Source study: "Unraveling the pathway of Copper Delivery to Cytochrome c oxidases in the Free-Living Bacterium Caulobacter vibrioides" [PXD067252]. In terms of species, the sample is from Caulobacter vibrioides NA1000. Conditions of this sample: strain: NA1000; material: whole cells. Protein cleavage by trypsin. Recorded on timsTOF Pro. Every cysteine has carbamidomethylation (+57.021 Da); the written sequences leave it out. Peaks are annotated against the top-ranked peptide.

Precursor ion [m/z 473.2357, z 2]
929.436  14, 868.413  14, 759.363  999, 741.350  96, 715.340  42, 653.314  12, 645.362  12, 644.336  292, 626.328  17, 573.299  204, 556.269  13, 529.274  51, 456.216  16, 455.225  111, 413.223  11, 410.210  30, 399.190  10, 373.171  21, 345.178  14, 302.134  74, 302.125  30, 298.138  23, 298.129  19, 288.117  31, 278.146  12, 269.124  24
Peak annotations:
* 573.30 = y5
* 644.34 = y6
* 759.36 = y7
* 302.13 = b3
* 373.17 = b4
* 455.23 = y4-17
* 556.27 = y5-17
* 278.15 = y5-18^2
* 626.33 = y6-18
* 741.35 = y7-18
* 345.18 = a4
* 288.12 = internal-DAT
* 298.14 = internal-PAE
* 399.19 = internal-TPAE
Assignment: SVDATPAER - 0.90
Mods: none
Molecular formula: C38H64N12O16
Monoisotopic mass: 944.4563 Da
Mass error: +0.6 ppm
Matched intensity: 87%
Backbone bonds with an ion: 3 of 8
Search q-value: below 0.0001
Taxon: Caulobacter vibrioides
Precursor neutral mass: 944.457 Da
Order not shown by the fragments: S1-V2, T5-R9